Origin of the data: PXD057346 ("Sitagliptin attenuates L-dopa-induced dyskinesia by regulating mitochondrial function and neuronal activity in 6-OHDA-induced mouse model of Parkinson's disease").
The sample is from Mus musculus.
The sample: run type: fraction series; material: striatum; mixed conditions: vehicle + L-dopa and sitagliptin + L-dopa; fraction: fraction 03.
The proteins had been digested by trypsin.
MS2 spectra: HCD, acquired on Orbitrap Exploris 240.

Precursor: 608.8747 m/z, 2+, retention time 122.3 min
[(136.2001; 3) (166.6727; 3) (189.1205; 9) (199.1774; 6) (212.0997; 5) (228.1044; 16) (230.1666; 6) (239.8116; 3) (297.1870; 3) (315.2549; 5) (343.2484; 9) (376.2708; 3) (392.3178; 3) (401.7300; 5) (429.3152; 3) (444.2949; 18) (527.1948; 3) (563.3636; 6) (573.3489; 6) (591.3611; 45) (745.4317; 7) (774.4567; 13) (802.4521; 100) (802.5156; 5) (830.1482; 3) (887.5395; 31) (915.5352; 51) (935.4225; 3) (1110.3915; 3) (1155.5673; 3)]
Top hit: [+229.1629]-LTFPGGLLIG
ID confidence: good, 90%
Calculated monoisotopic mass: 1215.7430 Da
Precursor error: -6.7 ppm
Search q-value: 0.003
Termini: one end was not made by the enzyme
Marked peaks: y2 (189.12), b1 (343.25), b2 (444.29), b3 (591.36), b5 (745.43), b6 (802.45), b7 (915.54), b3-H2O (573.35), a1 (315.25), a3 (563.36), a6 (774.46), a7 (887.54), int. PGG (212.10), whole tag (230.17)